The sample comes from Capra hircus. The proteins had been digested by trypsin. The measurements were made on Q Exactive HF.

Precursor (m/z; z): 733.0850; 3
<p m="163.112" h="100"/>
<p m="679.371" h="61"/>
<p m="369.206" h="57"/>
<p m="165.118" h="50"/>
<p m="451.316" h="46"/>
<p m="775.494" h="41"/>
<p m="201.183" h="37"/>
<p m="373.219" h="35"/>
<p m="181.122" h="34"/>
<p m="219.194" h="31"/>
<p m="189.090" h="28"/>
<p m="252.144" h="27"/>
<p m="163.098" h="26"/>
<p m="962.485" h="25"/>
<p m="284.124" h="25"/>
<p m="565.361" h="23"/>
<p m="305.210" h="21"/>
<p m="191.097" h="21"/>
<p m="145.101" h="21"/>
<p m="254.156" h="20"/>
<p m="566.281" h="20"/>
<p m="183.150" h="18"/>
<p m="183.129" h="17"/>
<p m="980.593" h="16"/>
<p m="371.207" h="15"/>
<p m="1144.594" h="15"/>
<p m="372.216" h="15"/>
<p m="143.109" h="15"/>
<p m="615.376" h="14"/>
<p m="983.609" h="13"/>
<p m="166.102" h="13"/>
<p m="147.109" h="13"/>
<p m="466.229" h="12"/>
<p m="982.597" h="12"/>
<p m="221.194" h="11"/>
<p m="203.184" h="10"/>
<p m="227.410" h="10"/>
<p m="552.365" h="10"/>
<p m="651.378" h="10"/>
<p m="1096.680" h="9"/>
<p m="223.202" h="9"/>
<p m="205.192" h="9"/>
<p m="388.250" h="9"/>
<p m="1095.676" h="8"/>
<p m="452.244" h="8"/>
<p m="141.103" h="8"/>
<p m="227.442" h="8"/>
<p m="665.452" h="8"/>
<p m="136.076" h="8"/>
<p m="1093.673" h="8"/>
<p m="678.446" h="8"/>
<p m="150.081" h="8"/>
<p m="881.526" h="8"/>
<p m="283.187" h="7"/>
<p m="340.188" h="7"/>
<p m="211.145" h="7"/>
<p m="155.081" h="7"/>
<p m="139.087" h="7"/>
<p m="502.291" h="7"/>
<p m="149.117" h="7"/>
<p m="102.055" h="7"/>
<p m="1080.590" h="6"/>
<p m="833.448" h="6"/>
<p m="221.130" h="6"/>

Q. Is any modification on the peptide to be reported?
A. Affirmative: an iTRAQ 8-plex tag on the N-terminus, oxidation on M1 and an iTRAQ 8-plex tag on K14.

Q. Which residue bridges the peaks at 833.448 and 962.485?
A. Measured gap 129.037 versus residue mass 129.043: a match to glutamate (E).

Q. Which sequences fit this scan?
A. (+304.21)-M(+15.99)NLPGEVTFLPLNK(+304.21)
Reliability: 99%

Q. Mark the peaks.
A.
ion	m/z
immonium E	102.055
y2 2+	283.187
PGE internal	284.124
whole tag	305.210
y4 2+	388.250
y1	451.316
b1	452.244
b2-CH4SO	502.291
y2	565.361
b2	566.281
b3-CH4SO	615.376
a3	651.378
y3	678.446
b3	679.371
y4	775.494
b5	833.448
b6	962.485
b8-H2O	1144.594

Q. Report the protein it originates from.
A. Structural maintenance of chromosomes protein (SMC3, A0A452E836), residues 579 to 592; number of other genes with the same peptide: 4.

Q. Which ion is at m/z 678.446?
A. That's y3 at m/z 678.446, in other words the last 3 residues (LNK), charge 1+.